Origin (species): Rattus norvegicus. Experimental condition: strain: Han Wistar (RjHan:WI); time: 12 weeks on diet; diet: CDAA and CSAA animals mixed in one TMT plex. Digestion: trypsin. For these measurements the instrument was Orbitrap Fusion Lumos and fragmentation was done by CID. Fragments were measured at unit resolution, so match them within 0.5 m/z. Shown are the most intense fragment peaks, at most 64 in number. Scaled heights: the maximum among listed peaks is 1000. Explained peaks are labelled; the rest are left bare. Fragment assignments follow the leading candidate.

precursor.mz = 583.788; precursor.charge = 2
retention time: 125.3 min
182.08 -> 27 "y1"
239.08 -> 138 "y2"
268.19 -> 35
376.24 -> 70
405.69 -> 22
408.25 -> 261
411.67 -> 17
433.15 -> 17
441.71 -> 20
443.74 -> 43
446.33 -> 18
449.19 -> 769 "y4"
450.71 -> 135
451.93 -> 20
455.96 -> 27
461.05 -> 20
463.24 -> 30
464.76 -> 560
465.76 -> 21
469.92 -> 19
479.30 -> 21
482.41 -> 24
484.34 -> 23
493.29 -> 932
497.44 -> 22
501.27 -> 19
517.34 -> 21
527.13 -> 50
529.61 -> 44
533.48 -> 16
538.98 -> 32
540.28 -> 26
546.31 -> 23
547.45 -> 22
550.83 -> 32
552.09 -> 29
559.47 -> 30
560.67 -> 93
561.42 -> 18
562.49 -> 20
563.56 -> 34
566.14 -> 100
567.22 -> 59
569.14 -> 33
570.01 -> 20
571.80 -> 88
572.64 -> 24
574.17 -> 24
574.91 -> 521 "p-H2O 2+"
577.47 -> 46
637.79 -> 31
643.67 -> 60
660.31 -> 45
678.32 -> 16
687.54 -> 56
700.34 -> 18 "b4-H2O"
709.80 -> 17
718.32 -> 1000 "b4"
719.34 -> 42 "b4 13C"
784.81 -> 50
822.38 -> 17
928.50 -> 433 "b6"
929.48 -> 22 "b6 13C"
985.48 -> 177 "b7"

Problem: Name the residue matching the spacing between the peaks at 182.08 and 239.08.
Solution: The spacing comes out at 57.00. That corresponds to glycine (G), residue mass 57.02.

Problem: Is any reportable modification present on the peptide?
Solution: Yes, modified as follows: a TMT 6/10/11-plex tag on the N-terminus and carbamidomethylation on C2.

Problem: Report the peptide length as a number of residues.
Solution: Residues: 8.

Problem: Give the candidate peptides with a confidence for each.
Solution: {"[TMT6plex]-AC[Carbamidomethyl]EQPLGY": "firm"}

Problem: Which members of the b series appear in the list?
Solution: b4, b6 and b7.